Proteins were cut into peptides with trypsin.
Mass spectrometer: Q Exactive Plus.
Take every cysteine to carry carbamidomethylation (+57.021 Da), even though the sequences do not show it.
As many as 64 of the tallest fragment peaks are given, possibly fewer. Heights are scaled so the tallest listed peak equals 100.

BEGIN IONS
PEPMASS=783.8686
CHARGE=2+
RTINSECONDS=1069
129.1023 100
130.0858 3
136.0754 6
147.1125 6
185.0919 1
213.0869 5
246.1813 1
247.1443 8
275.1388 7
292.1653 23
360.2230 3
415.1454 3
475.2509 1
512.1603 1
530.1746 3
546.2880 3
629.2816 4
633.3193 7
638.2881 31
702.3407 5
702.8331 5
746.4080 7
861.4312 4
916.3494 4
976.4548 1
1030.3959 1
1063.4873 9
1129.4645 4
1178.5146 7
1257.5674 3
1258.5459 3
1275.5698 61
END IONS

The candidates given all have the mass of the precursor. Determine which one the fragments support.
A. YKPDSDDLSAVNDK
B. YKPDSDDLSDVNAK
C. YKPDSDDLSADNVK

Candidate C. Matches among the b and y ions: 13 for A, 12 for B and 15 for C.

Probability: 0.99
Identified fragments: {"129.1023": "y1-H2O+", "130.0858": "y1-NH3+", "136.0754": "imm(Y)", "147.1125": "y1+", "185.0919": "internal PD-CO", "213.0869": "internal PD", "246.1813": "y2+", "275.1388": "b2-NH3+", "292.1653": "b2+", "360.2230": "y3+", "415.1454": "internal PDSD", "475.2509": "y4+", "530.1746": "internal PDSDD", "546.2880": "y5+", "629.2816": "y12-H2O++", "633.3193": "y6+", "638.2881": "y12++", "702.3407": "y13++", "746.4080": "y7+", "861.4312": "y8+", "976.4548": "y9+", "1063.4873": "y10+", "1178.5146": "y11+", "1257.5674": "y12-H2O+", "1258.5459": "y12-NH3+", "1275.5698": "y12+"}